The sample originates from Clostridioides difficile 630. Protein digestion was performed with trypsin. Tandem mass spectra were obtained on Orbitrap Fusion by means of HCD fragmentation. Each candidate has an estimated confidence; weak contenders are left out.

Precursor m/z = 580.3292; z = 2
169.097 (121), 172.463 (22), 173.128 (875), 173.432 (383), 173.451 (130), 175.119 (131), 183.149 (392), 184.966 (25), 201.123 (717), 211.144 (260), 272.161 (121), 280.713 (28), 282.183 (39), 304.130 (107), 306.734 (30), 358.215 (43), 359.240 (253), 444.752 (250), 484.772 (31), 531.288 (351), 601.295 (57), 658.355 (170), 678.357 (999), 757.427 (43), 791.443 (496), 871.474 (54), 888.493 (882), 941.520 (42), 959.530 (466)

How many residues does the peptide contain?
Peptide length = 11 residues.

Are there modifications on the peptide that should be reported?
No, none to report.

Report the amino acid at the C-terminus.
Arginine, R.

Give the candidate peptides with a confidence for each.
TVAPLFGDAIR [0.99]

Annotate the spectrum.
y1 (175.119) | y3 (359.240) | y5 (531.288) | y6 (678.357) | y7 (791.443) | y8 (888.493) | y8++ (444.752) | y9 (959.530) | b2 (201.123) | b3 (272.161) | y8-NH3 (871.474) | y9-H2O (941.520) | a2 (173.128) | internal-AP (169.097) | internal-PL-CO (183.149) | internal-PL (211.144) | internal-APL (282.183) | internal-PLF (358.215) | internal-PLFGDA (601.295)